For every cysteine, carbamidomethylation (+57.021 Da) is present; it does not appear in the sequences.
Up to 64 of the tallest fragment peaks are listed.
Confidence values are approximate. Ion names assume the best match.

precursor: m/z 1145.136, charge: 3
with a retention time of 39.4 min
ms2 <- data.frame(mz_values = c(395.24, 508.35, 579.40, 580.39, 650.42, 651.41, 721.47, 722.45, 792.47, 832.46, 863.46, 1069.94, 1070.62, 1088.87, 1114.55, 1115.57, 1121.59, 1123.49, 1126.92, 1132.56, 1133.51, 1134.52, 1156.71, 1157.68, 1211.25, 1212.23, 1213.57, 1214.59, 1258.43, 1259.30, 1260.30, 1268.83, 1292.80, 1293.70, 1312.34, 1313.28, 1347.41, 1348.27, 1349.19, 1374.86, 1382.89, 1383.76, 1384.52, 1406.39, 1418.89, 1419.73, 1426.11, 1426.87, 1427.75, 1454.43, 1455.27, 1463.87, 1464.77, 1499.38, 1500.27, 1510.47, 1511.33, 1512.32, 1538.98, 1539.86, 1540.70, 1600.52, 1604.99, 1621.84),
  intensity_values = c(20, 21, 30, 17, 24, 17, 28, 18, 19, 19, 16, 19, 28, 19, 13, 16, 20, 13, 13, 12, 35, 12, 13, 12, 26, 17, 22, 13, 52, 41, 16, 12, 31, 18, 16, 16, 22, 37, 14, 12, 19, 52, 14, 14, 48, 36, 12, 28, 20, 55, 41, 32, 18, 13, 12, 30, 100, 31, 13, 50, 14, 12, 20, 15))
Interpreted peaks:
| m/z | ion |
|---|---|
| 395.24 | y3 +GYR |
| 579.40 | y5 +AI |
| 650.42 | y6 +A |
| 721.47 | y7 +A |
| 792.47 | y8 +A |
| 863.46 | y9 +A |
| 1121.59 | y11 +EE |
| 1088.87 | y20^2+ |
| 1211.25 | y22^2+ +DE |
| 1292.80 | y23^2+ +Y |
| 1406.39 | y25^2+ +NL |
| 1499.38 | y27^2+ +AD |
| 832.46 | b8-H2O |
| 1348.27 | b24-H2O^2+ |
| 1383.76 | b25-H2O^2+ |
| 1511.33 | b28-H2O^2+ |
| 1539.86 | b29-H2O^2+ |
| 508.35 | y4 or b5 |
| 1463.87 | y26^2+ or b27^2+ |
Possible sequences:
1) EPPLADNLYDEDDDDEGEEEEEAAAAAIGYR and a sodium ion in place of a proton (+21.982 Da), position not fixed by the fragments	0.40
2) anything else	0.60
Observed mass: 3432.386 Da

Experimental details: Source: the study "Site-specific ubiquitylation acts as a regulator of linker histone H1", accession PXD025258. The digest was prepared with trypsin. Ion dissociation was performed by CID. MS2 resolution: low (0.5 m/z tolerance).